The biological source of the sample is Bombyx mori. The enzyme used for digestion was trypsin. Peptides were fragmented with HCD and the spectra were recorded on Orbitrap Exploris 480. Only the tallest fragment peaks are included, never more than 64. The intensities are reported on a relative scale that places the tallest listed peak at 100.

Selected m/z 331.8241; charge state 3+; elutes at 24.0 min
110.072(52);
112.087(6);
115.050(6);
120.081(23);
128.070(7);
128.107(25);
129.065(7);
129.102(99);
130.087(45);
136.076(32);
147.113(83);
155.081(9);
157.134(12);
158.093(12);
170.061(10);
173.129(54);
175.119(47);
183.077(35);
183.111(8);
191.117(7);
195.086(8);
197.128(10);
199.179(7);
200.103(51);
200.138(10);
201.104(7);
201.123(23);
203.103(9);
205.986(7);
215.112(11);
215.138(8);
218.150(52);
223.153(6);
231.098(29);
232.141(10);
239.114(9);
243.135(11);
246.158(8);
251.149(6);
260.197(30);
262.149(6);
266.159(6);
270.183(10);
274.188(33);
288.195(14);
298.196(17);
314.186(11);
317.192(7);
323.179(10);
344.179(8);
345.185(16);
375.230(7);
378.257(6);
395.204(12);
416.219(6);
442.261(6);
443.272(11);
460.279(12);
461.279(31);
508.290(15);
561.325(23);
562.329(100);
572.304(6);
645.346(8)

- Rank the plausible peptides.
  GGSM[+15.9949]HLYGR
Estimated confidence: 0.99

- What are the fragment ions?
  imm. H at 110.072, y1 at 175.119, imm. Y at 136.076, y4 at 508.290, y1-NH3 at 158.093, y3 at 395.204, y2-NH3 at 215.112, y5 2+ at 323.179, y2 at 232.141, y5 at 645.346, imm. R-NH3 at 112.087, b2 at 115.050

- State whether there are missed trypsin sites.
  Zero.

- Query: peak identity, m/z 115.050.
  m/z 115.050 corresponds to b2, i.e. the first 2 residues (GG), charge 1+.